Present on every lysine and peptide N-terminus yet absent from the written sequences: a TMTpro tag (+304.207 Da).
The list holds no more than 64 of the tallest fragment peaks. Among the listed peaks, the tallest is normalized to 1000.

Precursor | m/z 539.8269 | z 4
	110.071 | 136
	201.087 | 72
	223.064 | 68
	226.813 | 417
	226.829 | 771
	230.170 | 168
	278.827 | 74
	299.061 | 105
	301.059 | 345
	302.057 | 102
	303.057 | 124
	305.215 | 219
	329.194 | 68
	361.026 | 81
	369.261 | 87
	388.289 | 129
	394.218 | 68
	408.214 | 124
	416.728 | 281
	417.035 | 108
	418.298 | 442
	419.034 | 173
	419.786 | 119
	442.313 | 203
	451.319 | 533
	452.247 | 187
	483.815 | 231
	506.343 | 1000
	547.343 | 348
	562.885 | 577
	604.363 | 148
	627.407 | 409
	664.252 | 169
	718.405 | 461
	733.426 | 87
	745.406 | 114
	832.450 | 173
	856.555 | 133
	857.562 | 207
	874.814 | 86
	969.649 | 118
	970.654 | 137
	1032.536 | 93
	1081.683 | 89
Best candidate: LEGNNAELGAKK [very strong, 99%]
Monoisotopic mass: 2155.2783 Da
Precursor mass error: +0.1 ppm
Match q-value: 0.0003
Residues the ladder does not order: G9-A10
Annotated peaks: [(201.087, "internal AE"), (305.215, "cleaved tag"), (418.298, "b1"), (442.313, "y2²⁺"), (451.319, "y1"), (506.343, "y4²⁺"), (547.343, "b2"), (562.885, "y5²⁺"), (604.363, "b3"), (627.407, "y6²⁺"), (718.405, "b4"), (832.450, "b5"), (1032.536, "b7")]

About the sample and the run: Protease: trypsin. Spectrometer: Orbitrap Fusion Lumos.